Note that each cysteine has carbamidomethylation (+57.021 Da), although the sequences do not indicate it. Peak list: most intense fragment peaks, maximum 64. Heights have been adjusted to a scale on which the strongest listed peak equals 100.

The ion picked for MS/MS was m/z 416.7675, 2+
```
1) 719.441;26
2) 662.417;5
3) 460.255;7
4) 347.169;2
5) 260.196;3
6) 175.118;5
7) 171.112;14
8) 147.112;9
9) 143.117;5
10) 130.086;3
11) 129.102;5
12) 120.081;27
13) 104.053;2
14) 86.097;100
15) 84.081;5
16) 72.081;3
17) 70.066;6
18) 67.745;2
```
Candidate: LGAAFLIK
Assignment confidence: 0.99
Mods: none
Theoretical neutral mass: 831.5218 Da
Mass error: -1.7 ppm
Intensity explained: 92%
Bond coverage: 5 of 7
Observed mass: 831.520 Da
Residues the ladder does not order: A3-F5
Peak annotations: 86.097 -> Imm-L/I; 120.081 -> Imm-F; 719.441 -> y7; 171.112 -> b2; 147.112 -> y1; 460.255 -> b5; 662.417 -> y6; 143.117 -> a2; 129.102 -> y1-H2O; 84.081 -> Imm-K-NH3; 260.196 -> y2; 130.086 -> y1-NH3; 347.169 -> int(GAAF)

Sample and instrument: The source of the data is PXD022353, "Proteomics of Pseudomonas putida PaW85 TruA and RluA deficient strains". Organism of origin: Pseudomonas putida KT2440. Sample details: strain: PaW85 (KT2440 isogenic); material: whole cells; genotype: truA deletion; medium: M9 glucose + casamino acids; time: mid-log phase. For digestion, trypsin was used. Tandem mass spectra were obtained on LTQ Orbitrap XL.